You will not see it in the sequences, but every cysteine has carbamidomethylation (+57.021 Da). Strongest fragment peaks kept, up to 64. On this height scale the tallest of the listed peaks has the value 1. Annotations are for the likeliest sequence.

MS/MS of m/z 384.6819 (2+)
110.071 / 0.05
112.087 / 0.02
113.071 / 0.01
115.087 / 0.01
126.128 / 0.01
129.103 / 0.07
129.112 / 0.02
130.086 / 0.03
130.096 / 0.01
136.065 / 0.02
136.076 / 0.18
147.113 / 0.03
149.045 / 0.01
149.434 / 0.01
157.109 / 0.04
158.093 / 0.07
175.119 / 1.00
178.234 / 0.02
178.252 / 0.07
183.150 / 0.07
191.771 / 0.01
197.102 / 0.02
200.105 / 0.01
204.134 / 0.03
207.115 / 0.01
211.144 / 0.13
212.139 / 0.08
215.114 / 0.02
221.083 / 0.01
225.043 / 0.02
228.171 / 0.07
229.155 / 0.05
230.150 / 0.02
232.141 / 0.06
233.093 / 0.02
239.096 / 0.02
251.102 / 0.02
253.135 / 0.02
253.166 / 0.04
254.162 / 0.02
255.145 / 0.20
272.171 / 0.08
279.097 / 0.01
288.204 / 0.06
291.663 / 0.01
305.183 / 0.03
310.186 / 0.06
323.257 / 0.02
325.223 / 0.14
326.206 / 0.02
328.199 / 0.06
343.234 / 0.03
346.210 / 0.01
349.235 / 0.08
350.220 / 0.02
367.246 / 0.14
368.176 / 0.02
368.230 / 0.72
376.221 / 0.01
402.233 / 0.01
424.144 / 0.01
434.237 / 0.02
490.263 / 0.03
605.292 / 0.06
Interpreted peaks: y1 (147.11), y2 (204.13), y3 (305.18), y4 (376.22), y5 (490.26), y6 (605.29), b2 (279.10), y1-H2O (129.10), y1-NH3 (130.09), a2 (251.10), immonium Y (136.08)
Rank 1: YDNATGK - 0.90
Modifications: none
Elemental formula: C32H49N9O13
Matched intensity: 12%
Bonds covered: 6 of 6
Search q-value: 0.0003

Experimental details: Sample source (organism): Moorella thermoacetica ATCC 39073. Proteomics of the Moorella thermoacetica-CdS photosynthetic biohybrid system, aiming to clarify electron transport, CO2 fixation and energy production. The peptides result from digestion with trypsin. Tandem mass spectra were obtained on Orbitrap Fusion Lumos by means of HCD fragmentation.